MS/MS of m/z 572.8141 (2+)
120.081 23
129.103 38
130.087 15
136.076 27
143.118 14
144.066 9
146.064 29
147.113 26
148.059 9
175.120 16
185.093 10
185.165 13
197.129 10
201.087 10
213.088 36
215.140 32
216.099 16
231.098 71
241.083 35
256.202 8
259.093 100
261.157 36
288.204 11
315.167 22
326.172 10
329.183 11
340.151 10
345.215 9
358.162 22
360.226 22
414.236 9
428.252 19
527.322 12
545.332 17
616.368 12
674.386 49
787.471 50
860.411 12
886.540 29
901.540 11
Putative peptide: [+42.0106]-SEVITNVVNK
Assignment confidence: 75%
Lower-ranked matches: n/a
Observed mass: 1143.614 Da
Interpreted peaks: 129.103 = y1-H2O | 130.087 = y1-NH3 | 147.113 = y1 | 197.129 = internal IT-H2O | 215.140 = internal IT | 216.099 = internal TN | 231.098 = a2 | 241.083 = b2-H2O | 259.093 = b2 | 261.157 = y2 | 315.167 = internal TNV | 329.183 = y6-NH3++ | 340.151 = b3-H2O | 358.162 = b3 | 360.226 = y3 | 414.236 = internal TNVV | 428.252 = internal VITN | 674.386 = y6 | 787.471 = y7 | 886.540 = y8

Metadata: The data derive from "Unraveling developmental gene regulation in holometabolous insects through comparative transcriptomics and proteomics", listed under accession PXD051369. Source species: Bombyx mori. Digestion protease: trypsin. Fragmentation was carried out by HCD, with Orbitrap Exploris 480 as the instrument.